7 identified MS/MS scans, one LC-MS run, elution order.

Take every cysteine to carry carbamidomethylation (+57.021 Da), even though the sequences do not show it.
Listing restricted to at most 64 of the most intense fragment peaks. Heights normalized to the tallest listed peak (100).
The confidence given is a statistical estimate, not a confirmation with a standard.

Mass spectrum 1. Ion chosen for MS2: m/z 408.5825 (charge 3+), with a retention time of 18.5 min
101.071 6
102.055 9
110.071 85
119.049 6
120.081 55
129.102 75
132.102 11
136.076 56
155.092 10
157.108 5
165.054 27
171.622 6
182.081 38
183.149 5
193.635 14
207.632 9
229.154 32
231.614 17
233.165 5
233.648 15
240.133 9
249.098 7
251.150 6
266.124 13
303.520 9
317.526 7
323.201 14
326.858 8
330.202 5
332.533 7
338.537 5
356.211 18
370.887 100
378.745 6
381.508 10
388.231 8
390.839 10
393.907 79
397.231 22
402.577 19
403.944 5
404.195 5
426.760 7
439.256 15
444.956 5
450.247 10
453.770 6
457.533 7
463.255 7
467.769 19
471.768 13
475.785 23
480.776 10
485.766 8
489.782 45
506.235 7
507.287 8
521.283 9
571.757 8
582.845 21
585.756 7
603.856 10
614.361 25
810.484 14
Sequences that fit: {"RRTPVQRTPL": "very high"}
Peaks accounted for:
101.071 6 Imm-Q
102.055 9 n/a
110.071 85 n/a
119.049 6 n/a
120.081 55 n/a
129.102 75 n/a
132.102 11 y1
136.076 56 n/a
155.092 10 n/a
157.108 5 b2^2
165.054 27 n/a
171.622 6 n/a
182.081 38 n/a
183.149 5 n/a
193.635 14 n/a
207.632 9 b3^2
229.154 32 y2
231.614 17 n/a
233.165 5 n/a
233.648 15 n/a
240.133 9 n/a
249.098 7 n/a
251.150 6 n/a
266.124 13 n/a
303.520 9 n/a
317.526 7 n/a
323.201 14 n/a
326.858 8 n/a
330.202 5 y3
332.533 7 n/a
338.537 5 n/a
356.211 18 n/a
370.887 100 n/a
378.745 6 n/a
381.508 10 n/a
388.231 8 n/a
390.839 10 n/a
393.907 79 n/a
397.231 22 b3-NH3
402.577 19 prec-H2O^3
403.944 5 n/a
404.195 5 n/a
426.760 7 n/a
439.256 15 b7-NH3^2
444.956 5 n/a
450.247 10 n/a
453.770 6 n/a
457.533 7 n/a
463.255 7 n/a
467.769 19 n/a
471.768 13 n/a
475.785 23 n/a
480.776 10 n/a
485.766 8 n/a
489.782 45 b8-NH3^2
506.235 7 n/a
507.287 8 n/a
521.283 9 n/a
571.757 8 n/a
582.845 21 n/a
585.756 7 n/a
603.856 10 n/a
614.361 25 y5
810.484 14 y7

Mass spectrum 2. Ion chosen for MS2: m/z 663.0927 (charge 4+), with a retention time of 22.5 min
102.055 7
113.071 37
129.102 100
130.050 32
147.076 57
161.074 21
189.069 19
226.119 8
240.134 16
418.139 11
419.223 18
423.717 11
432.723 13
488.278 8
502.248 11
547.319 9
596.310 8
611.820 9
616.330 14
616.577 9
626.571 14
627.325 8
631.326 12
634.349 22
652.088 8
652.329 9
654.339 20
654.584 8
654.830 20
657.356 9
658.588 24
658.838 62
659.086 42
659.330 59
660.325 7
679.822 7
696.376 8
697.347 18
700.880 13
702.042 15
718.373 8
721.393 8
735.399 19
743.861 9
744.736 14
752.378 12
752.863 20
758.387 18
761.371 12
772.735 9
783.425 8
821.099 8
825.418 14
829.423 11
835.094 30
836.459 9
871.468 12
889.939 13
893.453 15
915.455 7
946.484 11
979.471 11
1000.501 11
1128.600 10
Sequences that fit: {"GMNDKIVIEKQGKGTADETSKSGKQ": "very high"}
Peaks accounted for:
102.055 7 Imm-E
113.071 37 n/a
129.102 100 n/a
130.050 32 y1-NH3
147.076 57 y1
161.074 21 a2
189.069 19 b2
226.119 8 n/a
240.134 16 n/a
418.139 11 b4
419.223 18 y4
423.717 11 y8-H2O^2
432.723 13 y8^2
488.278 8 n/a
502.248 11 n/a
547.319 9 y5
596.310 8 n/a
611.820 9 n/a
616.330 14 y6-H2O
616.577 9 n/a
626.571 14 n/a
627.325 8 n/a
631.326 12 y18^3
634.349 22 y6
652.088 8 n/a
652.329 9 n/a
654.339 20 n/a
654.584 8 n/a
654.830 20 n/a
657.356 9 b12^2
658.588 24 prec-H2O^4
658.838 62 prec-NH3^4
659.086 42 prec-NH3^4 iso1
659.330 59 n/a
660.325 7 y13-NH3^2
679.822 7 n/a
696.376 8 n/a
697.347 18 y14^2
700.880 13 n/a
702.042 15 y20^3
718.373 8 y7-NH3
721.393 8 b13^2
735.399 19 y7
743.861 9 n/a
744.736 14 y21^3
752.378 12 y15-H2O^2
752.863 20 y15-NH3^2
758.387 18 b7
761.371 12 y15^2
772.735 9 n/a
783.425 8 n/a
821.099 8 y23^3
825.418 14 y16^2
829.423 11 n/a
835.094 30 b24^3
836.459 9 n/a
871.468 12 b8
889.939 13 y17^2
893.453 15 b17^2
915.455 7 n/a
946.484 11 y18^2
979.471 11 y9
1000.501 11 b9
1128.600 10 b10

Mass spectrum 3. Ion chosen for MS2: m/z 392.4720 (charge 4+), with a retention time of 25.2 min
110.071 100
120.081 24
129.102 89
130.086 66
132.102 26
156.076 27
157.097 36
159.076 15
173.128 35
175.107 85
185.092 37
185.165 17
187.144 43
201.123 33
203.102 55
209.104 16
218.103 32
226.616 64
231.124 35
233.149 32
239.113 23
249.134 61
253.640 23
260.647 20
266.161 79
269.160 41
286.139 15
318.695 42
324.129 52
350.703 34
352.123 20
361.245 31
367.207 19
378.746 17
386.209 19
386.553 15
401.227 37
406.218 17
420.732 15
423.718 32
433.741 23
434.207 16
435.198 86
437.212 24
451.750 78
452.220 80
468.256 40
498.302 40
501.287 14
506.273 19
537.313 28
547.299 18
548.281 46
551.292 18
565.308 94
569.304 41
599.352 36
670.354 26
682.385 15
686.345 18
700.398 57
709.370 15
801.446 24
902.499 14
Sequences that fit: {"KHADIVTTTTHKTL picked at isotope +1": "very high"}
Peaks accounted for:
110.071 100 Imm-H
120.081 24 n/a
129.102 89 n/a
130.086 66 n/a
132.102 26 y1
156.076 27 n/a
157.097 36 n/a
159.076 15 n/a
173.128 35 int VT-CO
175.107 85 int TT-CO
185.092 37 int TT-H2O
185.165 17 n/a
187.144 43 n/a
201.123 33 int VT
203.102 55 int TT
209.104 16 int HA
218.103 32 b4-NH3^2
226.616 64 b4^2
231.124 35 n/a
233.149 32 y2
239.113 23 int TH
249.134 61 b2-NH3
253.640 23 n/a
260.647 20 n/a
266.161 79 b2
269.160 41 n/a
286.139 15 n/a
318.695 42 n/a
324.129 52 int HAD
350.703 34 y6^2
352.123 20 n/a
361.245 31 y3
367.207 19 int THK
378.746 17 n/a
386.209 19 n/a
386.553 15 n/a
401.227 37 y7^2
406.218 17 n/a
420.732 15 n/a
423.718 32 n/a
433.741 23 b8^2
434.207 16 b4-H2O
435.198 86 b4-NH3
437.212 24 int HADI
451.750 78 y8^2
452.220 80 b4
468.256 40 int TTHK
498.302 40 y4
501.287 14 y9^2
506.273 19 n/a
537.313 28 a5
547.299 18 b5-H2O
548.281 46 b5-NH3
551.292 18 n/a
565.308 94 b5
569.304 41 n/a
599.352 36 y5
670.354 26 n/a
682.385 15 y6-H2O
686.345 18 n/a
700.398 57 y6
709.370 15 b13-NH3^2
801.446 24 y7
902.499 14 y8

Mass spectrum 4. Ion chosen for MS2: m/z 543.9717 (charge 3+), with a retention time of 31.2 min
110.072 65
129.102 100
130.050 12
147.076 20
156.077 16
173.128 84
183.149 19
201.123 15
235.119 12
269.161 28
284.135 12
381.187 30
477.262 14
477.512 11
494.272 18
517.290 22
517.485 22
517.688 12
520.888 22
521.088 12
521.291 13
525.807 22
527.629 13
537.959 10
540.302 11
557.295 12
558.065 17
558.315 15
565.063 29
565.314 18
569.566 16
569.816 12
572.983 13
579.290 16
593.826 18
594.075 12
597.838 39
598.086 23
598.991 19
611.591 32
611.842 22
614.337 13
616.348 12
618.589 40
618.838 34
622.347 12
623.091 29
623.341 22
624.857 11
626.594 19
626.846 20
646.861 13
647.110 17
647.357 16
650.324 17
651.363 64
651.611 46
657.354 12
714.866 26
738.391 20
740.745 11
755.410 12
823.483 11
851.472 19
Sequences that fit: {"LNREPQLKAPTPHQ picked at isotope +1": "high"}
Peaks accounted for:
110.072 65 Imm-H
129.102 100 n/a
130.050 12 y1-NH3
147.076 20 y1
156.077 16 n/a
173.128 84 n/a
183.149 19 n/a
201.123 15 n/a
235.119 12 n/a
269.161 28 n/a
284.135 12 y2
381.187 30 y3
477.262 14 n/a
477.512 11 n/a
494.272 18 n/a
517.290 22 b9-NH3^2
517.485 22 n/a
517.688 12 n/a
520.888 22 n/a
521.088 12 n/a
521.291 13 n/a
525.807 22 b9^2
527.629 13 n/a
537.959 10 prec-NH3^3
540.302 11 n/a
557.295 12 n/a
558.065 17 n/a
558.315 15 n/a
565.063 29 n/a
565.314 18 n/a
569.566 16 n/a
569.816 12 n/a
572.983 13 n/a
579.290 16 y5
593.826 18 n/a
594.075 12 n/a
597.838 39 n/a
598.086 23 n/a
598.991 19 n/a
611.591 32 n/a
611.842 22 n/a
614.337 13 n/a
616.348 12 b11-NH3^2
618.589 40 n/a
618.838 34 n/a
622.347 12 n/a
623.091 29 n/a
623.341 22 y11^2
624.857 11 b11^2
626.594 19 n/a
626.846 20 n/a
646.861 13 n/a
647.110 17 n/a
647.357 16 n/a
650.324 17 y6
651.363 64 n/a
651.611 46 n/a
657.354 12 n/a
714.866 26 n/a
738.391 20 b6
740.745 11 n/a
755.410 12 n/a
823.483 11 a7
851.472 19 b7

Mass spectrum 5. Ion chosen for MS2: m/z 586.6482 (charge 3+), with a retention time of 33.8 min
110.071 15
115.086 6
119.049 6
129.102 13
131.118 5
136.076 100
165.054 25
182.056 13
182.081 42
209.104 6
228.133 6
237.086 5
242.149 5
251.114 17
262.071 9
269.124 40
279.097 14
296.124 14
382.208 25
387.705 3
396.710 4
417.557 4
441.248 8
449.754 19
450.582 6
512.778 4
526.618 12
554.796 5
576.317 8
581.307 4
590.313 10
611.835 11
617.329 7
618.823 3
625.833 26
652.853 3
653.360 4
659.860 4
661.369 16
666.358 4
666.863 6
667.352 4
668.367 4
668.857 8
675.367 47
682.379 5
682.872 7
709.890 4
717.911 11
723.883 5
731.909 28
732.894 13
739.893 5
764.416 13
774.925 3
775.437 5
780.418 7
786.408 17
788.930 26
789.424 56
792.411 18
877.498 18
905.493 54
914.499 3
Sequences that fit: {"LQSRSVDKQHAVINY": "very high"}
Peaks accounted for:
110.071 15 Imm-H
115.086 6 n/a
119.049 6 n/a
129.102 13 n/a
131.118 5 n/a
136.076 100 Imm-Y
165.054 25 n/a
182.056 13 n/a
182.081 42 y1
209.104 6 int HA
228.133 6 int IN
237.086 5 n/a
242.149 5 b2
251.114 17 n/a
262.071 9 n/a
269.124 40 n/a
279.097 14 y2-NH3
296.124 14 y2
382.208 25 n/a
387.705 3 n/a
396.710 4 n/a
417.557 4 n/a
441.248 8 n/a
449.754 19 n/a
450.582 6 n/a
512.778 4 b9-H2O^2
526.618 12 n/a
554.796 5 n/a
576.317 8 n/a
581.307 4 b10-H2O^2
590.313 10 b10^2
611.835 11 n/a
617.329 7 n/a
618.823 3 n/a
625.833 26 b11^2
652.853 3 n/a
653.360 4 n/a
659.860 4 n/a
661.369 16 n/a
666.358 4 b12-H2O^2
666.863 6 b12-H2O^2 iso1
667.352 4 n/a
668.367 4 n/a
668.857 8 n/a
675.367 47 b12^2
682.379 5 n/a
682.872 7 n/a
709.890 4 n/a
717.911 11 n/a
723.883 5 n/a
731.909 28 b13^2
732.894 13 n/a
739.893 5 n/a
764.416 13 n/a
774.925 3 n/a
775.437 5 n/a
780.418 7 b14-NH3^2
786.408 17 b7
788.930 26 b14^2
789.424 56 n/a
792.411 18 n/a
877.498 18 n/a
905.493 54 n/a
914.499 3 b8

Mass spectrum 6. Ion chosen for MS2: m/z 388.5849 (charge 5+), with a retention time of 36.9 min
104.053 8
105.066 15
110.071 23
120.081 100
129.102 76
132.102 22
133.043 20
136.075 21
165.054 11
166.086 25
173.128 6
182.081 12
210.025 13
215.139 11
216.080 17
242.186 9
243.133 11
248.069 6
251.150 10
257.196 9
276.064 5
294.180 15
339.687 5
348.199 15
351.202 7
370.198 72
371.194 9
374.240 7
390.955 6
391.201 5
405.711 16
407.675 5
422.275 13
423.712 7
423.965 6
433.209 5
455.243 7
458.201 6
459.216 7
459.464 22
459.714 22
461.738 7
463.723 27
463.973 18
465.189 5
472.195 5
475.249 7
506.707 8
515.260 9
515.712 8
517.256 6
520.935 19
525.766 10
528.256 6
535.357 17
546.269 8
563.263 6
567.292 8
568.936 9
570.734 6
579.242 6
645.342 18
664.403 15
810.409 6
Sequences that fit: {"SCMHRQETVDCLKKF": "very high"}
Peaks accounted for:
104.053 8 Imm-M
105.066 15 n/a
110.071 23 Imm-H
120.081 100 Imm-F
129.102 76 n/a
132.102 22 n/a
133.043 20 Imm-C(cam)
136.075 21 n/a
165.054 11 n/a
166.086 25 y1
173.128 6 n/a
182.081 12 n/a
210.025 13 n/a
215.139 11 n/a
216.080 17 n/a
242.186 9 n/a
243.133 11 n/a
248.069 6 b2
251.150 10 n/a
257.196 9 n/a
276.064 5 n/a
294.180 15 y2
339.687 5 y5-NH3^2
348.199 15 y5^2
351.202 7 n/a
370.198 72 n/a
371.194 9 n/a
374.240 7 n/a
390.955 6 n/a
391.201 5 n/a
405.711 16 y6^2
407.675 5 n/a
422.275 13 y3
423.712 7 n/a
423.965 6 n/a
433.209 5 n/a
455.243 7 y7^2
458.201 6 n/a
459.216 7 n/a
459.464 22 n/a
459.714 22 n/a
461.738 7 n/a
463.723 27 n/a
463.973 18 n/a
465.189 5 b7^2
472.195 5 n/a
475.249 7 y11^3
506.707 8 b8-H2O^2
515.260 9 n/a
515.712 8 b8^2
517.256 6 n/a
520.935 19 y12^3
525.766 10 n/a
528.256 6 n/a
535.357 17 y4
546.269 8 n/a
563.263 6 n/a
567.292 8 n/a
568.936 9 n/a
570.734 6 n/a
579.242 6 n/a
645.342 18 n/a
664.403 15 n/a
810.409 6 y6

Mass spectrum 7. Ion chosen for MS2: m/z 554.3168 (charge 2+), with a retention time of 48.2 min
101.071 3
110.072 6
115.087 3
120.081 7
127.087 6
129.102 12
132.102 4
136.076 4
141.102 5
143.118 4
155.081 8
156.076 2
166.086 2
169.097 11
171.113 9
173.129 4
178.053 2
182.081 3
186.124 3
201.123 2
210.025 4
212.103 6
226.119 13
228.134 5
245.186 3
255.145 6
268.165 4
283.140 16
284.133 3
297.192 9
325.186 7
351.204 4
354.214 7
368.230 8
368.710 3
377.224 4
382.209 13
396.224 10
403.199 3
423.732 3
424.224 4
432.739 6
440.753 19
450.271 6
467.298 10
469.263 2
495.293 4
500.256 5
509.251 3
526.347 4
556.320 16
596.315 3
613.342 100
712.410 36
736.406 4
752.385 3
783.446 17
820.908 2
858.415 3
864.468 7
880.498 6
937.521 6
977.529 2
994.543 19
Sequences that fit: {"LGGPAVGPRGNL": "very high"}
Peaks accounted for:
101.071 3 n/a
110.072 6 n/a
115.087 3 n/a
120.081 7 n/a
127.087 6 int GP-CO
129.102 12 n/a
132.102 4 y1
136.076 4 n/a
141.102 5 int PA-CO
143.118 4 a2
155.081 8 int GP
156.076 2 n/a
166.086 2 n/a
169.097 11 int PA
171.113 9 b2
173.129 4 n/a
178.053 2 n/a
182.081 3 n/a
186.124 3 n/a
201.123 2 n/a
210.025 4 n/a
212.103 6 int GGP
226.119 13 int GPA
228.134 5 b3
245.186 3 n/a
255.145 6 n/a
268.165 4 int PAV
283.140 16 int GGPA
284.133 3 n/a
297.192 9 a4
325.186 7 b4
351.204 4 n/a
354.214 7 n/a
368.230 8 a5
368.710 3 n/a
377.224 4 n/a
382.209 13 n/a
396.224 10 b5
403.199 3 n/a
423.732 3 n/a
424.224 4 n/a
432.739 6 n/a
440.753 19 y9^2
450.271 6 n/a
467.298 10 a6
469.263 2 y10^2
495.293 4 b6
500.256 5 n/a
509.251 3 n/a
526.347 4 n/a
556.320 16 y5
596.315 3 y6-NH3
613.342 100 y6
712.410 36 y7
736.406 4 n/a
752.385 3 n/a
783.446 17 y8
820.908 2 n/a
858.415 3 n/a
864.468 7 n/a
880.498 6 y9
937.521 6 y10
977.529 2 n/a
994.543 19 y11

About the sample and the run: Sample origin: Homo sapiens. The sample: material: prefrontal cortex, sarkosyl-insoluble filament extract; clinical group: FTLD-TDP type C; extract: sarkosyl-insoluble, chymotrypsin digest; fraction: 3. The sample was digested using chymotrypsin. Tandem mass spectra were obtained on Q Exactive Plus by means of HCD fragmentation.